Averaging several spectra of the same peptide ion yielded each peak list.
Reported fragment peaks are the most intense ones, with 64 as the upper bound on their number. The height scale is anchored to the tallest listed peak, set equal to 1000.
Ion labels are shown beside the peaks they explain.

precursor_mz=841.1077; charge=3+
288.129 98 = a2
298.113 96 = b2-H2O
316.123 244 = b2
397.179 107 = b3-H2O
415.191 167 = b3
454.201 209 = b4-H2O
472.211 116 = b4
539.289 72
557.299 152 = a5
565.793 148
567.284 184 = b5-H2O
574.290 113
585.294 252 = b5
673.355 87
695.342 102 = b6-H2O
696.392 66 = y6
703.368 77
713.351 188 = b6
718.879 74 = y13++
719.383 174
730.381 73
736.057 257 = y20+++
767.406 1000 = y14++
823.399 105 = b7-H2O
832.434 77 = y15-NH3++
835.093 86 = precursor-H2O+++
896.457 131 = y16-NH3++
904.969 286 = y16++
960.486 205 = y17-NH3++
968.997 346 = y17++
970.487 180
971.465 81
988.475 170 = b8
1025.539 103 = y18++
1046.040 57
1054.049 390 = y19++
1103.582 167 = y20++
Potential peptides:
#1 EWVGLQQFPPATQTELHELLGK | 0.90
Modified residues: none | Formula: C116H177N29O34 | Explained intensity: 84% | Cleavages seen: 8 of 21

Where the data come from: Sampled organism(s): Zea mays. Fragmented by CID.